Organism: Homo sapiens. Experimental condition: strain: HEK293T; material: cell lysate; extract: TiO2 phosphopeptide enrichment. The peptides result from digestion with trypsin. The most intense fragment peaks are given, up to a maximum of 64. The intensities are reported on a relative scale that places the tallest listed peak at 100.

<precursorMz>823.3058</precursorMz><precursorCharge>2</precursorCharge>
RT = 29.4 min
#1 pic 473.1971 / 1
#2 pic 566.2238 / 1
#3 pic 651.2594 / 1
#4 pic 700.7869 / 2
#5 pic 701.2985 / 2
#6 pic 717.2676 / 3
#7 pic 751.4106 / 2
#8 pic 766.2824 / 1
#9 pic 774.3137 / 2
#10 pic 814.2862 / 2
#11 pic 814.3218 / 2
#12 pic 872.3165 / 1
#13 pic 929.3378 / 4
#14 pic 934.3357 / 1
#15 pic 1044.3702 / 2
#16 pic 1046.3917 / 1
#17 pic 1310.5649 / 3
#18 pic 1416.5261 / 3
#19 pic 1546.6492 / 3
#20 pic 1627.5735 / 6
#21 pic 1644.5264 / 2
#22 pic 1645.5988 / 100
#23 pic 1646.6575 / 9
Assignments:
872.3165,y5
929.3378,y6 +G
1044.3702,y7 +D
651.2594,y9^2 +KE
1416.5261,y10 +D
473.1971,b4
717.2676,b6 +ED
934.3357,b8 +GC(cam)
774.3137,p-H3PO4^2
814.2862,p-H2O^2
1645.5988,p
Top hit: DNDKEDGC(cam)FY(ph)FR, 90%
Modifications: carbamidomethylation on C8 and phosphorylation on Y10 | Error: +3.3 ppm | Matched intensity: 78% | Bond coverage: 7 of 11 | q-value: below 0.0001 | Source protein: Structural maintenance of chromosomes flexible hinge domain-containing protein 1 (SMCHD1, A6NHR9) | Residues: 1438-1449 | Taxon: Homo sapiens | Neutral mass: 1644.597 Da | Order not shown by the fragments: D1-N2, F9-R12